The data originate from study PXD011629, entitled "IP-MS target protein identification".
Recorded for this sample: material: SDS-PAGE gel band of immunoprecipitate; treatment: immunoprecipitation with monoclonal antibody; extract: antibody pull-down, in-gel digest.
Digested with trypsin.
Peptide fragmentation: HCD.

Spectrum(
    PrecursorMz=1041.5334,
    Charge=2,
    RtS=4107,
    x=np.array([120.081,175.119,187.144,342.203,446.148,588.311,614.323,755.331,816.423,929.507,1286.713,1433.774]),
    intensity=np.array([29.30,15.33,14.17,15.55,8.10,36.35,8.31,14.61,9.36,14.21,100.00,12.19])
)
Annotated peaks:
175.119	y1 +R
588.311	y5
816.423	y7 +LD
929.507	y8 +I
1286.713	y11 +PFI
1433.774	y12 +F
187.144	a2
342.203	ILD internal
120.081	immonium F
Peptide candidates:
#1 TLDDGFFPFIILDAINDR | 90%
Mods: none
Formula: C97H144N22O29
Theoretical neutral mass: 2081.0470 Da
Precursor error: +2.5 ppm
Intensity explained: 89%
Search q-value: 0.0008
Species: Homo sapiens
Precursor neutral mass: 2081.052 Da